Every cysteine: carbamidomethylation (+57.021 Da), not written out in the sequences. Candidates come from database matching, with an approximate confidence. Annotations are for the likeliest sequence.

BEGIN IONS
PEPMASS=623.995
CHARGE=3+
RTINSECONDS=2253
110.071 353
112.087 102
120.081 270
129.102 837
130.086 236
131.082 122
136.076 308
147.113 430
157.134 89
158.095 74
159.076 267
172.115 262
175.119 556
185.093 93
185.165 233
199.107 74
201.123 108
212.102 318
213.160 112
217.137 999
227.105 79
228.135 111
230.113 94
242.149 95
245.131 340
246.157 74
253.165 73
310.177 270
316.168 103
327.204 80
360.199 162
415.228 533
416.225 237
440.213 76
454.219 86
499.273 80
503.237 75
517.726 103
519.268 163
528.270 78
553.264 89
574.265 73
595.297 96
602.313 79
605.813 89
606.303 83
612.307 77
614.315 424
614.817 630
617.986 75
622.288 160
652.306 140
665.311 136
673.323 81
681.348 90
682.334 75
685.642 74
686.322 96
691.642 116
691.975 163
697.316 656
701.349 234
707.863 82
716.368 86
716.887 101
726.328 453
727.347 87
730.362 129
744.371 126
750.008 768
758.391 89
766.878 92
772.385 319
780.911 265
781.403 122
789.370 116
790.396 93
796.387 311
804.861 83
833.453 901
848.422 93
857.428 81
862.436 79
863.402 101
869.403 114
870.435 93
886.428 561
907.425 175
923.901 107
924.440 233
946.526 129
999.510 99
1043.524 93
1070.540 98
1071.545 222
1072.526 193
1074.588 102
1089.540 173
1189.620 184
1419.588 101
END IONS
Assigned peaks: 112.087 -> imm R-NH3; 120.081 -> imm F; 129.102 -> y1-H2O; 130.086 -> y1-NH3; 136.076 -> imm Y; 147.113 -> y1; 253.165 -> b2-NH3; 310.177 -> y2; 454.219 -> y7-NH3(2+); 519.268 -> y8(2+); 553.264 -> y4; 617.986 -> parent-H2O(3+); 681.348 -> y5; 707.863 -> b12-NH3(2+); 772.385 -> b13-NH3(2+); 780.911 -> b13(2+); 796.387 -> y6; 833.453 -> b7; 862.436 -> b14(2+); 870.435 -> y14-NH3(2+); 907.425 -> y7-NH3; 924.440 -> y7; 946.526 -> b8; 1074.588 -> b9; 1189.620 -> b10
Possible peptides:
1. IRLFTSDLQDKNEYK (almost certain)
Mods: none
Calculated monoisotopic mass: 1868.9632 Da
Matched intensity: 30%
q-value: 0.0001
Neutral mass: 1868.963 Da
Order not shown by the fragments: I1-D7, N12-E13

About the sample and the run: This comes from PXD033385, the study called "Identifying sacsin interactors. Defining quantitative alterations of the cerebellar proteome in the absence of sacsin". The study's record names Homo sapiens and Mus musculus. Sample details: strain: C57BL/6; material: cerebellum; genotype: Sacs knockout; extract: whole tissue lysate (8 M urea); method: Orbitrap Exploris 480. Digestion of the proteins employed trypsin. MS2 fragmentation method: HCD.